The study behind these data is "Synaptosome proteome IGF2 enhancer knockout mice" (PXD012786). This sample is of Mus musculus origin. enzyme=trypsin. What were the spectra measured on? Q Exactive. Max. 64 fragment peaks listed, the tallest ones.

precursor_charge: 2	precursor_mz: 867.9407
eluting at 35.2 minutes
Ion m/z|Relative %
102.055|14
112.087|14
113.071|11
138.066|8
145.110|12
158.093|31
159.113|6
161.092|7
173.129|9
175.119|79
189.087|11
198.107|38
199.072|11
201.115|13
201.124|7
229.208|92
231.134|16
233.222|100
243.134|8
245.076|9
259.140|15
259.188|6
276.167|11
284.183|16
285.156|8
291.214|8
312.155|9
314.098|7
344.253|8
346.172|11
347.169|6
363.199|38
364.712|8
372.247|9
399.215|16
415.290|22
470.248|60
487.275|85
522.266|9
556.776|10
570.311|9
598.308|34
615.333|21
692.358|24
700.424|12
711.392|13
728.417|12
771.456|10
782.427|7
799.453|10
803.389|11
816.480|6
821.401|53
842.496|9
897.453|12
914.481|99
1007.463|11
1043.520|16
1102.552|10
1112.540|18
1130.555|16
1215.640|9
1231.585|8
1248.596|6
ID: [+144.1021]-RADQLADESLESTR (confident, 99%)
Mods: an iTRAQ 4-plex tag on the N-terminus | Formula: C67[13C]3H119N22[15N]O28 | Mass error: +0.1 ppm | Bonds covered: 11 of 13 | Measured neutral mass: 1733.867 Da | Stretches of unproven order: R1-A2, L10-E11
Identified fragments: {"102.055": "immonium E", "112.087": "immonium R-NH3", "145.110": "whole tag", "158.093": "y(1)-NH3", "161.092": "internal ST-CO", "173.129": "internal SL-CO", "175.119": "y(1)", "189.087": "internal ST", "201.124": "internal SL", "243.134": "internal LE", "245.076": "internal DE", "259.140": "y(2)-NH3", "276.167": "y(2)", "344.253": "a(2)", "346.172": "y(3)-NH3", "363.199": "y(3)", "372.247": "b(2)", "470.248": "b(3)-NH3", "487.275": "b(3)", "522.266": "b(8)^2+", "556.776": "b(9)-H2O^2+", "598.308": "b(4)-NH3", "615.333": "b(4)", "692.358": "y(6)", "700.424": "a(5)", "711.392": "b(5)-NH3", "728.417": "b(5)", "771.456": "a(6)", "782.427": "b(6)-NH3", "799.453": "b(6)", "803.389": "y(7)-H2O", "821.401": "y(7)", "897.453": "b(7)-NH3", "914.481": "b(7)", "1007.463": "y(9)", "1043.520": "b(8)", "1112.540": "b(9)-H2O", "1130.555": "b(9)", "1231.585": "y(11)-NH3", "1248.596": "y(11)"}